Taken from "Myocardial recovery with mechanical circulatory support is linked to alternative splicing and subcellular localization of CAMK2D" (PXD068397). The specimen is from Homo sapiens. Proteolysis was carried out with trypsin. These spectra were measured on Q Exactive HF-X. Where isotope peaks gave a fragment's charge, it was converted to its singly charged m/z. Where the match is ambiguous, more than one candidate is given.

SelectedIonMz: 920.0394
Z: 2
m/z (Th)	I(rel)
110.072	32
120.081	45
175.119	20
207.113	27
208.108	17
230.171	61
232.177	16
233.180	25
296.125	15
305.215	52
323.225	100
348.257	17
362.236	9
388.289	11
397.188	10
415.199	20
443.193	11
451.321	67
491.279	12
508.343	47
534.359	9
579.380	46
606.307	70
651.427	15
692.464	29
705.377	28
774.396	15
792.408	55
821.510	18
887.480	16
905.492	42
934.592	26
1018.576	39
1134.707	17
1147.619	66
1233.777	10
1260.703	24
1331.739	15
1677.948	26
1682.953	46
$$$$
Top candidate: (tmtpro)-GQ(deam)DVSILEIAGK(tmtpro)
Certainty: 99%
Modified residues: a TMTpro tag on the N-terminus, deamidation on Q2 and a TMTpro tag on K12
Error: -0.2 ppm
Intensity explained: 57%
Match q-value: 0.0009
Protein's organism: Homo sapiens
Residues the ladder does not order: none
Peak assignments: cleaved tag at 305.215; b1 at 362.236; y1 at 451.321; b2 at 491.279; y2 at 508.343; y3 at 579.380; b3 at 606.307; y4 at 692.464; b4 at 705.377; b5-H2O at 774.396; b5 at 792.408; y5 at 821.510; b6-H2O at 887.480; b6 at 905.492; y6 at 934.592; b7 at 1018.576; y8 at 1134.707; b8 at 1147.619; y9 at 1233.777; b9 at 1260.703; b10 at 1331.739